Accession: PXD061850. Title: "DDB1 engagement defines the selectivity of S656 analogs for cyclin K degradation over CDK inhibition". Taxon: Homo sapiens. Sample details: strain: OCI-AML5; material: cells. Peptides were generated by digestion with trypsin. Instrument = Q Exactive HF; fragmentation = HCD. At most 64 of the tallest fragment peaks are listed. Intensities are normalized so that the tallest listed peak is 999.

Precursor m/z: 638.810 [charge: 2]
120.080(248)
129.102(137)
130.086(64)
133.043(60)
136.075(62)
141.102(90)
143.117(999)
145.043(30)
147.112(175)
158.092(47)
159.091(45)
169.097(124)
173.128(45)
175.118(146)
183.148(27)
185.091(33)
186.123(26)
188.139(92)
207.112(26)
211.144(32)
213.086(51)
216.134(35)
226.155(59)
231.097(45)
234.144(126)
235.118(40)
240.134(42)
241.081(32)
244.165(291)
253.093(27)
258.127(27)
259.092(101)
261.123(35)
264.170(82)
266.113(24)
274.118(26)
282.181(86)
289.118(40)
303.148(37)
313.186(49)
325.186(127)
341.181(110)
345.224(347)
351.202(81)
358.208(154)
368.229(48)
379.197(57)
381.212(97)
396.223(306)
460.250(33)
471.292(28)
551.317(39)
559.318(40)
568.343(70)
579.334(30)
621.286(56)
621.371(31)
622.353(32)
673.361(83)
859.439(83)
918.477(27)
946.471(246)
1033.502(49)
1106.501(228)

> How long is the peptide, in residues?
The peptide is 10 residues long.

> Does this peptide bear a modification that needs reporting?
Yes, the peptide is modified: carbamidomethylation on the N-terminus and carbamidomethylation on C2.

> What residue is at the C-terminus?
R, that is, arginine.

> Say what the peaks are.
{"143.12": "a1", "345.22": "y3", "946.47": "y8", "1106.50": "y9", "175.12": "y1", "859.44": "y7", "673.36": "y6", "133.04": "imm C(cam)", "158.09": "y1-NH3", "159.09": "imm W", "559.32": "y5", "303.15": "a2", "460.25": "y4"}

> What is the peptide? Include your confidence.
[+57.0215]-IC[+57.0215]SWNVDGLR (high)

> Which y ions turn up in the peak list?
y1, y3, y4, y5, y6, y7, y8 and y9.

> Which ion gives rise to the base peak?
m/z 143.117 represents a1, namely the first residue (I), charge 1+, minus CO.

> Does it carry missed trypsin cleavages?
None were missed.

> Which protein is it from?
DNA repair nuclease/redox regulator APEX1 (APEX1, P27695), residues 64 to 73.